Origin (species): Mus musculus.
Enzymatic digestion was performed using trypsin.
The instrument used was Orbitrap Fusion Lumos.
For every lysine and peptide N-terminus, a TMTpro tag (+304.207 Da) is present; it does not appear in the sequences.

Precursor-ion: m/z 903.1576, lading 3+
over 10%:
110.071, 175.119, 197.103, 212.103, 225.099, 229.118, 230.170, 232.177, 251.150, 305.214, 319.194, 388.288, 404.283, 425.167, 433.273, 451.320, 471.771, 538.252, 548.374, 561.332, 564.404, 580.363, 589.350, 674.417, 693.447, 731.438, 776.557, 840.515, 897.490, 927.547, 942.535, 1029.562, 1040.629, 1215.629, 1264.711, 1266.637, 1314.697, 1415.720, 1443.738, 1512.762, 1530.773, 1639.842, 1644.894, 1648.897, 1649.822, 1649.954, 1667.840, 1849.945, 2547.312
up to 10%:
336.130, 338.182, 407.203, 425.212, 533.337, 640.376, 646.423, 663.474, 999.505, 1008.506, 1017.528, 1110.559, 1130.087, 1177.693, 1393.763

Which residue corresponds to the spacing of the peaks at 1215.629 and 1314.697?
Observed 99.068, residue mass 99.068, matched to valine (V).

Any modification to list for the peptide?
No, none to report.

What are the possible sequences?
QQLGPNSGEVESHLSFLEK
Confidence: near certain

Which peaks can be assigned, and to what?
[(110.071, "imm H"), (197.103, "internal-SH-CO"), (212.103, "internal-PN"), (225.099, "internal-SH"), (229.118, "internal-EV"), (251.150, "internal-HL"), (305.214, "intact tag"), (338.182, "internal-SHL"), (425.212, "internal-SHLS"), (433.273, "b1"), (451.320, "y1"), (533.337, "a2"), (561.332, "b2"), (580.363, "y2"), (589.350, "y7++"), (646.423, "a3"), (674.417, "b3"), (693.447, "y3"), (731.438, "b4"), (840.515, "y4"), (897.490, "precursor-NH3+++"), (927.547, "y5"), (942.535, "b6"), (999.505, "b16-NH3++"), (1017.528, "y16++"), (1029.562, "b7"), (1040.629, "y6"), (1177.693, "y7"), (1215.629, "b9"), (1314.697, "b10"), (1393.763, "y9"), (1443.738, "b11"), (1512.762, "b12-H2O"), (1530.773, "b12"), (1639.842, "a13"), (1649.822, "b13-H2O"), (1667.840, "b13"), (1849.945, "b15-H2O")]

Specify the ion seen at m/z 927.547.
m/z 927.547 is y5: the last 5 residues (SFLEK), charge 1+.